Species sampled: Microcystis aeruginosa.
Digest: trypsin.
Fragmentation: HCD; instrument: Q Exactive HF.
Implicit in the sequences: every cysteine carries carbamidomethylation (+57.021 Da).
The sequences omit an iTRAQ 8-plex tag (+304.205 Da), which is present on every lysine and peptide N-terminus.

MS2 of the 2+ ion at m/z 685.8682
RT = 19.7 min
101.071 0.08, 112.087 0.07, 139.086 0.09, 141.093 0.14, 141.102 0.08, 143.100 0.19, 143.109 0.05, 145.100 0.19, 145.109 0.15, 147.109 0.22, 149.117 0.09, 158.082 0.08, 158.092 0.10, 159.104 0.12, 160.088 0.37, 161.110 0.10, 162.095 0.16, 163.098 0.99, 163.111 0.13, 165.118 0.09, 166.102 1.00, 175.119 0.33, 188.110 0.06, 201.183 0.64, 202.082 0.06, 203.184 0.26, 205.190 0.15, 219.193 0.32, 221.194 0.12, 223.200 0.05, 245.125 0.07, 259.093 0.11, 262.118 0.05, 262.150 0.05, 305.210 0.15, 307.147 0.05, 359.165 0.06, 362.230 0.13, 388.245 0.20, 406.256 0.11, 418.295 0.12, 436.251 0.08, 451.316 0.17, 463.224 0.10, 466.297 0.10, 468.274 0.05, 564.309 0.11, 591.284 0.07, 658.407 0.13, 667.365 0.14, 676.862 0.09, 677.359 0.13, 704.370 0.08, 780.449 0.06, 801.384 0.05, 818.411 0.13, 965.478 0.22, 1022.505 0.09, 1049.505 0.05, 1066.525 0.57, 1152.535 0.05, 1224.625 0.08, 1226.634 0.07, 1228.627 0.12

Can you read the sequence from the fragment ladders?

The neutral mass is 1369.722 Da for the 2+ precursor at m/z 685.8682.

Here is the y series, read from the C-terminus and starting from water plus a proton (19.018):
y1 175.119: +156.101 = R
y2 262.150: +87.031 = S
y4 463.224: +201.074 = a gap, perhaps N + S
y5 591.284: +128.060 = Q
y6 704.370: +113.086 = L/I
y7 818.411: +114.041 = N
y8 965.478: +147.067 = F
Final y -> MH+: 405.25 = T with the terminal +304.21

b series | from N-terminus | start H+ (1.007):
b1 406.256: +405.249 = T with the terminal +304.21
b3 667.365: +261.109 = a gap, perhaps F + N
b4 780.449: +113.084 = L/I

Sequence with mass gaps: TFNLQ<gap 201.074>SR. L = Leu or Ile.

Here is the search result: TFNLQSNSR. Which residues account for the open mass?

201.074 Da is SN, whose residues add up to 201.075.
Total: 1369.726 Da calculated, 1369.722 Da from the precursor.

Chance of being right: 99%
Peak annotations:
immonium Q 101.071
immonium R-NH3 112.087
y1-NH3 158.092
y1 175.119
y2-NH3 245.125
y2 262.150
intact tag 305.210
y3-NH3 359.165
b1 406.256
y4 463.224
y5 591.284
b3 667.365
p-H2O^2 676.862
p-NH3^2 677.359
y6 704.370
b4 780.449
y7-NH3 801.384
y7 818.411
y8 965.478